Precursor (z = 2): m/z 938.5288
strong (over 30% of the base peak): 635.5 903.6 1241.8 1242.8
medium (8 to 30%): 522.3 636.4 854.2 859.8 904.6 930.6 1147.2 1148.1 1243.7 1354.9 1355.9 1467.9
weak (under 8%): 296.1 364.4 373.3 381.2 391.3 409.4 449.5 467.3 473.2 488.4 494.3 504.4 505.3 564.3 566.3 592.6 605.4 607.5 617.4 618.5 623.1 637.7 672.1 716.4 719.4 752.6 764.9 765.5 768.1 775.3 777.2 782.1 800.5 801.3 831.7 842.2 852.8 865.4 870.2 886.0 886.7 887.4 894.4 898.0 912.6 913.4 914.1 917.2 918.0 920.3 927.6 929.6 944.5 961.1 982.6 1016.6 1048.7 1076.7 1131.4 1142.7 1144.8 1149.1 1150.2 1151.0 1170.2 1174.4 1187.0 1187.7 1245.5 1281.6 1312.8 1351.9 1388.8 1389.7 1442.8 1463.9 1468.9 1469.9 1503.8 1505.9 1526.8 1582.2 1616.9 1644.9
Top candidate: ASHILLPSEQQAIDIIK
ID confidence: secure, 99%
Next best: none
PTMs: none; Chemical formula: C84H142N22O26; Share of listed intensity explained: 48%; Bond coverage: 9 of 16; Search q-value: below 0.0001; Measured neutral mass: 1875.043 Da; Order taken from the database: A1-S2, P7-Q10, Q11-I13, I16-K17
What each peak is:
| m/z | ion |
|---|---|
| 373.3 | y3 |
| 488.4 | y4 |
| 800.5 | y7 |
| 1241.8 | y11 |
| 1354.9 | y12 |
| 1467.9 | y13 |
| 859.8 | y15^2+ |
| 296.1 | b3 |
| 409.4 | b4 |
| 522.3 | b5 |
| 635.5 | b6 |
| 1076.7 | b10 |
| 1388.8 | b13 |
| 1503.8 | b14 |
| 1616.9 | b15 |
| 391.3 | b4-H2O |
| 504.4 | b5-H2O |
| 617.4 | b6-H2O |
| 1187.7 | b11-NH3 |
| 381.2 | a4 |
| 607.5 | a6 |
| 929.6 | parent-H2O^2+ |
| 636.4 | b6 13C |
| 1242.8 | y11 13C |
| 1355.9 | y12 13C |
| 1389.7 | b13 13C |
| 1468.9 | y13 13C |

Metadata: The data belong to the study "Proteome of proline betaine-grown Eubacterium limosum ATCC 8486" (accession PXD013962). The sample is from Eubacterium limosum. Conditions of this sample: strain: ATCC 8486; material: cells; medium: defined medium with 50 mM proline betaine; treatment: growth substrate proline betaine. The enzyme used for digestion was trypsin. Mass spectrometer used: Orbitrap Fusion. Fragment m/z values are accurate only to about 0.5.